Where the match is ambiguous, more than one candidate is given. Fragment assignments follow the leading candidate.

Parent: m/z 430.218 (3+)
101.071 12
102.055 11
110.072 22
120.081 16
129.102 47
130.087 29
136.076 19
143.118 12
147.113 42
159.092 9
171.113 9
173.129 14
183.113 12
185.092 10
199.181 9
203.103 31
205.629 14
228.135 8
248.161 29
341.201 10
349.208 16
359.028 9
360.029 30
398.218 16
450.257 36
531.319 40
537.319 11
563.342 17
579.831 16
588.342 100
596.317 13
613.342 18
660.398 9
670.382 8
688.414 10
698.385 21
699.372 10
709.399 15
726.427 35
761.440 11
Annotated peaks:
y2 +PS 203.103
b6 698.385
b7(2+) +P 398.218
y2-18 185.092
b2-18 183.113
a2 173.129
a6 670.382
imm. Q 101.071
imm. H 110.072
imm. F 120.081
imm. Y 136.076
Likeliest peptide: TVRHGFPYQPS, probability 0.65
Precursor neutral mass: 1287.632 Da

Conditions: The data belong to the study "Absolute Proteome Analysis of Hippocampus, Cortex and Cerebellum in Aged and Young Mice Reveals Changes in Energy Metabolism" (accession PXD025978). organism=Mus musculus. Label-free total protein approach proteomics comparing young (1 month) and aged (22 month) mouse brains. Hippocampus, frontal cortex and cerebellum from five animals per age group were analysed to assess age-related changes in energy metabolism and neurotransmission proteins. The sample: strain: C57BL/10J; extract: SDS lysate, MED FASP LysC and trypsin digest. The protease used was trypsin. Fragmentation by HCD; spectra measured on Q Exactive HF.